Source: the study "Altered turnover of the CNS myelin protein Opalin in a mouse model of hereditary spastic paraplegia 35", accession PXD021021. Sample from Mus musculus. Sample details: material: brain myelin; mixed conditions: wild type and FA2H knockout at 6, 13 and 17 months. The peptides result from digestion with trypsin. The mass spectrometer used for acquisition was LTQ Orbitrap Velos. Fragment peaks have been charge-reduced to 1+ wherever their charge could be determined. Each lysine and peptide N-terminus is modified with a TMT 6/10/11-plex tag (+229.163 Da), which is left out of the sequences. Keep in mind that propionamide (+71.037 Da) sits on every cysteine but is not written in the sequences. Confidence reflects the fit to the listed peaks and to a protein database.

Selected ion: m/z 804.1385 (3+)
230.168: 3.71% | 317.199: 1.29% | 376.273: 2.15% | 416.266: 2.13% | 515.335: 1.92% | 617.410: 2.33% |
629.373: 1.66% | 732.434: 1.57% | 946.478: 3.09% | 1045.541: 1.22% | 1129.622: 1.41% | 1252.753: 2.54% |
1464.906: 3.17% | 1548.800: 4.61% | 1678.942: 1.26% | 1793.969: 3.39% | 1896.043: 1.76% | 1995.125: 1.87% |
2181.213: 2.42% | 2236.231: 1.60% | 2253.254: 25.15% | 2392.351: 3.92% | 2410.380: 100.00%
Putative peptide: SVVNMADVIYKDQLK
Reliability: confident
Modifications: only the fixed ones; Monoisotopic mass: 2409.3910 Da; Mass error: +1.1 ppm; Explained intensity: 78%; From protein: Disintegrin and metalloproteinase domain-containing protein 22 (Adam22, Q9R1V6); Location: 266-280; Taxon: Mus musculus; Observed mass: 2409.394 Da
Fragment matches: 230.168 -> tag ion, 317.199 -> b_1, 376.273 -> y_1, 416.266 -> b_2, 515.335 -> b_3, 617.410 -> y_3, 629.373 -> b_4, 732.434 -> y_4, 946.478 -> b_7, 1045.541 -> b_8, 1252.753 -> y_6, 1464.906 -> y_8, 1678.942 -> b_11, 1793.969 -> b_12, 1896.043 -> y_12, 1995.125 -> y_13, 2410.380 -> p